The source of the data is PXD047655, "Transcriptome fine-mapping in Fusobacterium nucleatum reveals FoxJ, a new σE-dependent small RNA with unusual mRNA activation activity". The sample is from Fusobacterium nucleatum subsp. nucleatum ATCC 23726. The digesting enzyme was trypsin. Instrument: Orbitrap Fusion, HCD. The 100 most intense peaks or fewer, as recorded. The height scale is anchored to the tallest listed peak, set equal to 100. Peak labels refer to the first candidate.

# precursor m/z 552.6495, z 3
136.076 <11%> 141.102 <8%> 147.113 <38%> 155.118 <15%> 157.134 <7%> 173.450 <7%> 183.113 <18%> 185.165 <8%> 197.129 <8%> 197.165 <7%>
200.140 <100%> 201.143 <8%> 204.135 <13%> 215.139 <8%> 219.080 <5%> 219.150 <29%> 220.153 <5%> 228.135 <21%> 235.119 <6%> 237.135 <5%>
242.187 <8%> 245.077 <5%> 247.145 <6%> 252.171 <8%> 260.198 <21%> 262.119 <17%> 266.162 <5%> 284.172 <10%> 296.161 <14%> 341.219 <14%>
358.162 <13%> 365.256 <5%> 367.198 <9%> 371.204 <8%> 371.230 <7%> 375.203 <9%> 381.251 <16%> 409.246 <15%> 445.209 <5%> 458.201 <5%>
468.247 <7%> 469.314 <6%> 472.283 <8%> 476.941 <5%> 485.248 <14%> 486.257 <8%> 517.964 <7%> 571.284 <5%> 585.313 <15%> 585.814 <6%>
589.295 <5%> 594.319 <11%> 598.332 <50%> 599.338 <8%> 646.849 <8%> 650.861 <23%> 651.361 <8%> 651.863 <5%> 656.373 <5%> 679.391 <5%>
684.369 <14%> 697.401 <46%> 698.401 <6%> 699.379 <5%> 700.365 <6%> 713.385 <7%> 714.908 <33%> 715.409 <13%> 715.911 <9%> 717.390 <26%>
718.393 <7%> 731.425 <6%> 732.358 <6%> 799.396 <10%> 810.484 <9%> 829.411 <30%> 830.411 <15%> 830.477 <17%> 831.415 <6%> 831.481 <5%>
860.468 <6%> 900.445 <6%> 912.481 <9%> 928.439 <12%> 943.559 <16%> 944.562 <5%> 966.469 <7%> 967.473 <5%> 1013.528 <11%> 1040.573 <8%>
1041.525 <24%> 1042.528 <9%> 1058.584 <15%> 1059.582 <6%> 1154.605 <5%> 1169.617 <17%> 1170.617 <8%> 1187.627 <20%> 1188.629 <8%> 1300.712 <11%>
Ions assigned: 147.11 y1; 260.20 y2; 717.39 y6; 830.48 y7; 943.56 y8; 472.28 y8++; 1058.58 y9; 1187.63 y10; 594.32 y10++; 1300.71 y11; 650.86 y11++; 714.91 y12++; 476.94 y12+++; 228.14 b2; 469.31 b4; 713.39 b6; 242.19 y2-H2O; 371.23 y3-H2O; 486.26 y4-H2O; 699.38 y6-H2O; 700.37 y6-NH3; 1040.57 y9-H2O; 1169.62 y10-H2O; 585.31 y10-H2O++; 200.14 a2; 358.16 internal LED; 458.20 internal GRDE; 201.14 a2 M+1; 585.81 y10-H2O++ M+1; 651.36 y11++ M+1; 651.86 y11++ M+2; 715.41 y12++ M+1; 715.91 y12++ M+2; 718.39 y6 M+1; 831.48 y7 M+1; 944.56 y8 M+1; 1059.58 y9 M+1; 1170.62 y10-H2O M+1; 1188.63 y10 M+1
Possible sequences:
- NIKLEDLLGRDEIK (99%)
PTMs: none
Elemental formula: C72H126N20O24
Calculated mass: 1654.9254 Da
Precursor mass error: +0.8 ppm
Intensity explained: 46%
Bond coverage: 9 of 13
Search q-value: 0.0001
Protein: Polysaccharide biosynthesis protein (cap5D, D5RFH5)
Residues: 254-267
Measured neutral mass: 1654.927 Da
Probably co-isolated: VFNLLVHPTYTYGK, charge 3, m/z 551.30; its peaks: 204.14 y2; 247.15 b2; 367.20 y3; 468.25 y4; 732.36 y6; 829.41 y7; 966.47 y8